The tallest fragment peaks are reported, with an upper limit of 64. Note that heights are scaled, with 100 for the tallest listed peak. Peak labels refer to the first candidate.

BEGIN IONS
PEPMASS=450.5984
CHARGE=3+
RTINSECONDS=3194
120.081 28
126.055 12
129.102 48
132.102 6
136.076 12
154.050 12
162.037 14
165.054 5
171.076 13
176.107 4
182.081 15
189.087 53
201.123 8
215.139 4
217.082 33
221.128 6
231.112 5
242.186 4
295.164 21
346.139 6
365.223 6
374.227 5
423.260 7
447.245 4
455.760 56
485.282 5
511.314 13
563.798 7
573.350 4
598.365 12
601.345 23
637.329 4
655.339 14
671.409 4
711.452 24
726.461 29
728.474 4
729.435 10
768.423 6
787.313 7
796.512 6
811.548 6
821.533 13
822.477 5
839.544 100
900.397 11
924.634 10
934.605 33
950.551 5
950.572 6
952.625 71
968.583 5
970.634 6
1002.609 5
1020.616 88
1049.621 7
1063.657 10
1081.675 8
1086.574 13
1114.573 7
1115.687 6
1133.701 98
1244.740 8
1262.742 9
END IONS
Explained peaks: y1 +Y = 182.081, y2 +L = 295.164, y3 +K = 423.260, y8 = 1020.616, y9 +I = 1133.701, y10 +E = 1262.742, b2 +SE = 217.082, y8-H2O = 1002.609, y9-H2O = 1115.687, y10-H2O = 1244.740, a2 = 189.087, internal ISQR = 485.282, imm. Y = 136.076
Proposed sequence: SEISQRLLKLY [99%]
Matched intensity: 33% | Cleavages seen: 6 of 10 | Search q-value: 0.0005

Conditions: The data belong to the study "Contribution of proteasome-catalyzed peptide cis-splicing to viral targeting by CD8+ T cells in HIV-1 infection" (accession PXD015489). This sample is of Homo sapiens origin. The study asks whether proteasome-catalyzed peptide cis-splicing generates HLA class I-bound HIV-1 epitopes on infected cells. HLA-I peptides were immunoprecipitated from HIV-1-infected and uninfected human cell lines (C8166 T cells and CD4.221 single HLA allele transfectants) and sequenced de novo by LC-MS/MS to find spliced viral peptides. These are peptides measured without any protease digest. Run on Orbitrap Fusion Lumos.